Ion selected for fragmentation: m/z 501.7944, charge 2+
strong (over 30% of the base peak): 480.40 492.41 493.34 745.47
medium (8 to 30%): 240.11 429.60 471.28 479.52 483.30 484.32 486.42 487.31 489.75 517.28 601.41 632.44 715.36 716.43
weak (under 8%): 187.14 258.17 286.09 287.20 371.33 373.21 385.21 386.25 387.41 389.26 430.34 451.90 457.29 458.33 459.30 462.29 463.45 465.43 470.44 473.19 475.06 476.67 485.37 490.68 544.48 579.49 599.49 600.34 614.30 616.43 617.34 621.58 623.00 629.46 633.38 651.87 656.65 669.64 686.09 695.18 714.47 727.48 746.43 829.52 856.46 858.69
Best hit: [+43.0058]-TIIDKLEK
ID confidence: moderate
Measured neutral mass: 1001.574 Da
Matched peaks:
mz,ion
240.11,b2-H2O
389.26,y3
486.42,b4
492.41,parent-H2O²⁺
517.28,y4
632.44,y5
633.38,y5 isotope
745.47,y6
746.43,y6 isotope
856.46,b7
858.69,y7

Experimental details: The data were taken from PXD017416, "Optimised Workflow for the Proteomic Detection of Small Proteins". Sample organism: Bacillus subtilis subsp. subtilis str. 168. Digest: trypsin. The technique used to fragment the peptides was CID. Fragment tolerance: 0.5 m/z.